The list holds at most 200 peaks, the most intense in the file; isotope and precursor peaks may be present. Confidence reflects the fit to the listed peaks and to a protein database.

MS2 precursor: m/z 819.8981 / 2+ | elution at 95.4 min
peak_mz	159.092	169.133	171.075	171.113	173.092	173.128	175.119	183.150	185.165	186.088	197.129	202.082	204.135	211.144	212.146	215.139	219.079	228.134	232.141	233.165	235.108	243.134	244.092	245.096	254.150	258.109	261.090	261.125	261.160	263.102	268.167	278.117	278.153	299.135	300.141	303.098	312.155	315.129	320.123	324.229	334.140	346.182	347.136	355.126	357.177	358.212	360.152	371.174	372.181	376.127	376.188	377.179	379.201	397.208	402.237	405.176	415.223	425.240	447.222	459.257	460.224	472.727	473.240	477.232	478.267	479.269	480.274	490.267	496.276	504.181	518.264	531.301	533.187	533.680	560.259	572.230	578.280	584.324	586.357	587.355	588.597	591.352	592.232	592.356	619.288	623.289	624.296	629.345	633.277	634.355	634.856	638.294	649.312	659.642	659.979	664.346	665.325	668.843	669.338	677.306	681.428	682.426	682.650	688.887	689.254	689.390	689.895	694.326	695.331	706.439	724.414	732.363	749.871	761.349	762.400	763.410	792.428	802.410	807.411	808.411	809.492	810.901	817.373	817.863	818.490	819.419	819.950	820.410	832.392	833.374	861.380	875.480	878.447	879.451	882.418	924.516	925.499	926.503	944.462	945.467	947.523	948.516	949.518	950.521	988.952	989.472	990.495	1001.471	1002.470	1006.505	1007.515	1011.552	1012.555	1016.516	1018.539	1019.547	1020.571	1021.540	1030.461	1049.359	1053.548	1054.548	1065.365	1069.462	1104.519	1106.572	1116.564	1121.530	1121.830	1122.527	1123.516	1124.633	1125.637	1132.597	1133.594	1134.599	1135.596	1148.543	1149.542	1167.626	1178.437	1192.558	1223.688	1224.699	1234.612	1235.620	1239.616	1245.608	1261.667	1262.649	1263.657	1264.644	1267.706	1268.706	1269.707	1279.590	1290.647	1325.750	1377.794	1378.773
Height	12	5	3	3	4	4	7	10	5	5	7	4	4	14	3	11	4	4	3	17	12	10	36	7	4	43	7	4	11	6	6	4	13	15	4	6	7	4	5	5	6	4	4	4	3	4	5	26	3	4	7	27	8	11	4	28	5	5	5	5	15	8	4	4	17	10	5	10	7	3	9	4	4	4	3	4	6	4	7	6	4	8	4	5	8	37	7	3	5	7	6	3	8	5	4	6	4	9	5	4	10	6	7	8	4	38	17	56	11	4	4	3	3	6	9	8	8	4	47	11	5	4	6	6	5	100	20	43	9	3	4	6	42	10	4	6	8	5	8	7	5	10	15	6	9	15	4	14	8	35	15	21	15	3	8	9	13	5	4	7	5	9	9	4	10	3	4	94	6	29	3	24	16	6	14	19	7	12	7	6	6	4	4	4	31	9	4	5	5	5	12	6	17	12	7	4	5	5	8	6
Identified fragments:
175.119	y1 +R
232.141	y2 +G
346.182	y3 +N
460.224	y4 +N
623.289	y5 +Y
694.326	y6 +A
807.411	y7 +L
878.447	y8 +A
1006.505	y9 +Q
1121.530	y10 +D
1234.612	y11 +I
258.109	b3 +AAD
405.176	b4 +F
518.264	b5 +I
761.349	b7 +DQ
832.392	b8 +A
1016.516	b10 +LA
677.306	y6-17
989.472	y9-17
1104.519	y10-17
377.179	a4
490.267	a5
810.901	parent-18^2+
315.129	int(DQA)
334.140	int(ADF)
357.177	int(IDQ)
376.188	int(DFI)
447.222	int(ADFI)
624.296	y5 13C
695.331	y6 13C
808.411	y7 13C
879.451	y8 13C
1007.515	y9 13C
1122.527	y10 13C
1235.620	y11 13C
Assignment: AADFIDQALAYNNGR
Est. probability: 99%
PTMs: none | Chemical formula: C71H107N21O24 | Error: +1.1 ppm | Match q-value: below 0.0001 | Measured neutral mass: 1637.782 Da | Residues whose order the peaks leave open: A1-D3
Likely co-fragmented peptide: AGDMENAENILTVMK (2+), giving b3 244.092, y2 278.153, y4 478.267, y5 591.352, b7 689.254, y8 947.523, y10 1132.597

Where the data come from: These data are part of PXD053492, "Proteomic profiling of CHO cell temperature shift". The biological material was derived from Cricetulus griseus. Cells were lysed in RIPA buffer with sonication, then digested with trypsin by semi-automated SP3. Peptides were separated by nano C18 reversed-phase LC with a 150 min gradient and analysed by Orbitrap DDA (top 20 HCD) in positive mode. The sample: strain: CHO-K1 (monoclonal antibody producing); material: cells; medium: SFM-II; treatment: 37 °C (no shift). The digesting enzyme was trypsin. Measured on Orbitrap Eclipse (HCD).